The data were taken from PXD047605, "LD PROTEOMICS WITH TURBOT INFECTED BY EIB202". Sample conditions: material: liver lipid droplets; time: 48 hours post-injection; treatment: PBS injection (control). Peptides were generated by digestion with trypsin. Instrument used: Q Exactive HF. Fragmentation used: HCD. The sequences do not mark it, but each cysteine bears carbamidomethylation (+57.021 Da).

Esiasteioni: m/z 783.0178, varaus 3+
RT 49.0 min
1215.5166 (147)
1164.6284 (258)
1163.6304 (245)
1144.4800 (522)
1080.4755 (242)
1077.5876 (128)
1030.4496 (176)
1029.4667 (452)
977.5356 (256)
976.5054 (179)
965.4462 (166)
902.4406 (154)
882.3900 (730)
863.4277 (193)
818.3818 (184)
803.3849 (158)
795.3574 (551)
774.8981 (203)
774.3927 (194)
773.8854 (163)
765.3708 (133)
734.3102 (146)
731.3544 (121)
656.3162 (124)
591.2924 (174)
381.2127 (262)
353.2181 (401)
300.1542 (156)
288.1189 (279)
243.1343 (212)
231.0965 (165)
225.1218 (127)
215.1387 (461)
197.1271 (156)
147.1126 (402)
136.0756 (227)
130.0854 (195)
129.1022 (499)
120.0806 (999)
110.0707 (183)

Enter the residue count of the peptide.
The peptide is 22 residues long.

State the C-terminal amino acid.
The residue is lysine (K).

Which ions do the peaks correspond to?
[(147.1126, "y1"), (591.2924, "y5"), (795.3574, "y7"), (882.3900, "y8"), (1029.4667, "y9"), (1144.4800, "y10"), (1215.5166, "y11"), (243.1343, "b2"), (300.1542, "b3"), (656.3162, "b7"), (803.3849, "b8"), (129.1022, "y1-18"), (130.0854, "y1-17"), (731.3544, "y7-64"), (818.3818, "y8-64"), (1080.4755, "y10-64"), (225.1218, "b2-18"), (381.2127, "b4-18"), (215.1387, "a2"), (120.0806, "imm. F")]

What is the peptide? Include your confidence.
ELGVADAFTNNADFSGM(+15.99)SEEVK
Probability: 99%

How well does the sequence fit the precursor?
Compared with the calculated m/z (783.0180), the error amounts to -0.3 ppm.

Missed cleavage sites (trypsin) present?
No missed sites.